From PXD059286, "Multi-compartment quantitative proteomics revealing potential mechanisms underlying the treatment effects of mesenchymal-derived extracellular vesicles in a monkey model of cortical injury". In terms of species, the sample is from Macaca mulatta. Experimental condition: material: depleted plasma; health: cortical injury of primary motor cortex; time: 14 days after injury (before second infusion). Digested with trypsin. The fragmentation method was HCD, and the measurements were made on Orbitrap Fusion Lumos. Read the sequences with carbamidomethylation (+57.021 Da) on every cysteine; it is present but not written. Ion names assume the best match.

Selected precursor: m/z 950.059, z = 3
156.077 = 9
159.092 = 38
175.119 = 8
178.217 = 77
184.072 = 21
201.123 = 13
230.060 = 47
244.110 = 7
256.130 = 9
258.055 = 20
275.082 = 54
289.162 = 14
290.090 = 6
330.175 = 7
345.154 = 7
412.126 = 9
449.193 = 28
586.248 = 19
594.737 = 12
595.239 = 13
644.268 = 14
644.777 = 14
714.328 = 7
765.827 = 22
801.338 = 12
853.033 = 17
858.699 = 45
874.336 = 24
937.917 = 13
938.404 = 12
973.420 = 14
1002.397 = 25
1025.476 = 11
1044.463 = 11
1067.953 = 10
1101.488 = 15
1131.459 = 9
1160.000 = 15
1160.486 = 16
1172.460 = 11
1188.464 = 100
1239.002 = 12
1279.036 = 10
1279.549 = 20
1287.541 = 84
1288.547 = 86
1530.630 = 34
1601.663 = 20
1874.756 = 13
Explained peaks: 1188.464 y10, 1288.547 y11 iso1, 1287.541 y11, 275.082 b2, 858.699 y23+++, 159.092 imm. W, 1530.630 y13, 449.193 y4, 1002.397 y8, 874.336 y7, 765.827 y13++, 1601.663 y14, 258.055 b2-NH3, 586.248 y5, 1160.000 y20++, 289.162 y3, 644.268 y11++, 595.239 y10++ iso1, 1874.756 y16, 594.737 y10++, 1239.002 y22++, 801.338 y14++, 1279.036 y23-NH3++, 1131.459 y9, 256.130 int. PGT, 412.126 b4-NH3, 175.119 y1, 244.110 int. GW
Proposed peptide: CNPGTGQCVCLAGWVGEQCQHCGGR
ID confidence: secure
Calculated monoisotopic mass: 2847.1516 Da
Bond coverage: 15 of 24
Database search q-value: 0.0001
Species: Macaca mulatta
Measured neutral mass: 2847.155 Da